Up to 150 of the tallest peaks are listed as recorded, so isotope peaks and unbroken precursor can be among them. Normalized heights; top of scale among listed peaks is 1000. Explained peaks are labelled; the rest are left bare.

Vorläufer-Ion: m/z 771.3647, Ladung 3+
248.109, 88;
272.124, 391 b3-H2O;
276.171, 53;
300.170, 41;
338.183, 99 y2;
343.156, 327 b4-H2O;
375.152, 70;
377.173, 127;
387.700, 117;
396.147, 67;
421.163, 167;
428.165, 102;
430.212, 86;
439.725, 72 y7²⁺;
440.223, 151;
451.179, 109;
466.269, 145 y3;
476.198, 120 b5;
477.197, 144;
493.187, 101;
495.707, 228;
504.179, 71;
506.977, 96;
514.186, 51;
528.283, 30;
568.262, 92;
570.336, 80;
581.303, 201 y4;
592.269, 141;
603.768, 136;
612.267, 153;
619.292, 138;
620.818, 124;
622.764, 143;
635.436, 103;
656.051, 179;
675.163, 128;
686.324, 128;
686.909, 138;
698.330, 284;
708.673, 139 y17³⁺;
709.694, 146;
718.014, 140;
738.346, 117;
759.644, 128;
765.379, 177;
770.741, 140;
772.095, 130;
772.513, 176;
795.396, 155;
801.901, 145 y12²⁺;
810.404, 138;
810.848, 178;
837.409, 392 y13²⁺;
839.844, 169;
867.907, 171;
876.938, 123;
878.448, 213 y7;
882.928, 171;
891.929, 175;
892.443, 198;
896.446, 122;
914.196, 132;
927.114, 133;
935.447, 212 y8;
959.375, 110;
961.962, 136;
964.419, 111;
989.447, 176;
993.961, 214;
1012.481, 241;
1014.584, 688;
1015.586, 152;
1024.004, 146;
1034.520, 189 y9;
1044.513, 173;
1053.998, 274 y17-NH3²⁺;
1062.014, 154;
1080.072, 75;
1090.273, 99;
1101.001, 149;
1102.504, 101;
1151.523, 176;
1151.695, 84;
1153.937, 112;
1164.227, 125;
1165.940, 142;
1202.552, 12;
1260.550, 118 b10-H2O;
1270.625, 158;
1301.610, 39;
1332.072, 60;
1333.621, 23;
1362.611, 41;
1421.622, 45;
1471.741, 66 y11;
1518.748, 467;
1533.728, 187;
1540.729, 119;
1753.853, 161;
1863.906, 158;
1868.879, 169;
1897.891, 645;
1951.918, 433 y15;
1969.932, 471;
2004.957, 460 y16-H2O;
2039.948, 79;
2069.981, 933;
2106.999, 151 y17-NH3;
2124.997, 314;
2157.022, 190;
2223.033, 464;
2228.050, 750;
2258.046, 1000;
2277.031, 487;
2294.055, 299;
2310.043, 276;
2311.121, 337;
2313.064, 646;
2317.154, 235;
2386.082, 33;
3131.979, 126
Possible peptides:
  TSTADYAMFK(+162.05)VGPEADKYR 85%
Precursor error: +1.9 ppm; Share of listed intensity explained: 18%; Bonds covered: 12 of 18; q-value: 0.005

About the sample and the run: The sample derives from Homo sapiens. Protein cleavage by trypsin. Acquired on timsTOF Pro. Multiply charged fragments may be listed at their singly charged m/z, since the data were charge-deconvoluted.